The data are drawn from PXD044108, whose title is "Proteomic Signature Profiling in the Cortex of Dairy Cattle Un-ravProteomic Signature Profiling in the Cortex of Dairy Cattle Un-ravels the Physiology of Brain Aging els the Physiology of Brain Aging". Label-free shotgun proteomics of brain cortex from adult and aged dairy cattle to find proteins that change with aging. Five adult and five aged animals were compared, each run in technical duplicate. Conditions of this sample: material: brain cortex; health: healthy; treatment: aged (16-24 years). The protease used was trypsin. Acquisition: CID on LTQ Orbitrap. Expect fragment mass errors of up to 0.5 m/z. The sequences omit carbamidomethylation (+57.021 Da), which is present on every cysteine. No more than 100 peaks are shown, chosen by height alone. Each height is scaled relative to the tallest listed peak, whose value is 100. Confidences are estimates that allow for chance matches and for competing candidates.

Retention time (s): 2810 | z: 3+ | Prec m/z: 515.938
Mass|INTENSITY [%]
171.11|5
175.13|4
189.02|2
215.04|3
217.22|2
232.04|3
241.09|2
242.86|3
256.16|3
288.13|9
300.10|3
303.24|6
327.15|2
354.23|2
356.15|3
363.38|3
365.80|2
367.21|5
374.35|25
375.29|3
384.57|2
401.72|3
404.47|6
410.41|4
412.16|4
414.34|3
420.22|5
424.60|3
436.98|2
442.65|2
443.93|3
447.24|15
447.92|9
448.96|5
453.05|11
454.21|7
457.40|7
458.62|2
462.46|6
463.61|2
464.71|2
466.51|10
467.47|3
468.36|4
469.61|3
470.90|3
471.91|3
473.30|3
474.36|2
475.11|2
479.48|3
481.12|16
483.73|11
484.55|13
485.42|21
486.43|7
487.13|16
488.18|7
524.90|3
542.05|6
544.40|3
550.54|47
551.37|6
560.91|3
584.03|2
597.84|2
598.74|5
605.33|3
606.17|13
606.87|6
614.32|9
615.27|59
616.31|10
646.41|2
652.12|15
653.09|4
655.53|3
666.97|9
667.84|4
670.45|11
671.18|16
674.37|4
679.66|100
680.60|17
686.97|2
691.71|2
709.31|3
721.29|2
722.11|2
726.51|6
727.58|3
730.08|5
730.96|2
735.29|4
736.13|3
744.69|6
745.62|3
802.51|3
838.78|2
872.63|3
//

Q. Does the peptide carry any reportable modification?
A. No reportable modification.

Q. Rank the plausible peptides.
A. STEEARKELQAAGR - high

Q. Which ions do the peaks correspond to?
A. y12²⁺ = 679.66, y6 or y11²⁺ = 615.27, y10²⁺ = 550.54, y4 = 374.35, y5-NH3 = 485.42, y13³⁺ = 487.13, b4 = 447.24, y12-H2O²⁺ = 670.45, b8²⁺ = 466.51, y5-NH3+i = 486.43, y3 = 303.24, b6 = 674.37, y1 = 175.13, b7 = 802.51, y8 = 872.63, y4+i = 375.29

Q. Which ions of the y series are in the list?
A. y1, y3, y4, y8, y10, y12 and y13.